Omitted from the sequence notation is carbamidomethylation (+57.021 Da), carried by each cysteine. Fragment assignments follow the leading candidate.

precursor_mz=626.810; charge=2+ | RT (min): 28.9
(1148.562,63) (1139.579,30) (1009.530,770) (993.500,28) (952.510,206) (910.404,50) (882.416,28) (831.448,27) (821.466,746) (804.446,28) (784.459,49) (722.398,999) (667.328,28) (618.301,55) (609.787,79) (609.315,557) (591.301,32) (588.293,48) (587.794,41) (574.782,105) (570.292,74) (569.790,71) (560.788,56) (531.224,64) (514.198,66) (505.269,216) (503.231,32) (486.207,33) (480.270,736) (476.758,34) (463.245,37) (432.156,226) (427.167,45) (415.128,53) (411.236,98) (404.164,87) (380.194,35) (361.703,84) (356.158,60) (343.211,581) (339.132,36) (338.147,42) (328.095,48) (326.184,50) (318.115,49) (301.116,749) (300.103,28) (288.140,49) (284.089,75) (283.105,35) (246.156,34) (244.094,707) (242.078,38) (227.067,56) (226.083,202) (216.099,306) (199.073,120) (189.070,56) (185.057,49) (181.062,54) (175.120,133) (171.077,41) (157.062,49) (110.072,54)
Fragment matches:
  175.120 y1
  246.156 y2
  343.211 y3
  480.270 y4
  609.315 y5
  722.398 y6
  361.703 y6²⁺
  821.466 y7
  411.236 y7²⁺
  952.510 y8
  476.758 y8²⁺
  1009.530 y9
  505.269 y9²⁺
  569.790 y10²⁺
  244.094 b2
  301.116 b3
  432.156 b4
  531.224 b5
  326.184 y3-NH3
  463.245 y4-NH3
  591.301 y5-H2O
  804.446 y7-NH3
  560.788 y10-H2O²⁺
  226.083 b2-H2O
  227.067 b2-NH3
  283.105 b3-H2O
  284.089 b3-NH3
  415.128 b4-NH3
  514.198 b5-NH3
  216.099 a2
  404.164 a4
  503.231 a5
  618.301 precursor-NH3²⁺
  189.070 internal GM
  288.140 internal GMV
  300.103 internal EGM-H2O
  318.115 internal EGM
  380.194 internal LEH
  110.072 immonium H
  570.292 y10²⁺+i
Top candidate: NEGMVLEHPAR [99%]
Theoretical neutral mass: 1251.6030 Da | Source protein: Caspase recruitment domain-containing protein 8 (CARD8, Q9Y2G2) | Residues: 273-283

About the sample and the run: The sample comes from Homo sapiens. Enzyme used for proteolysis: trypsin. Fragmented by HCD.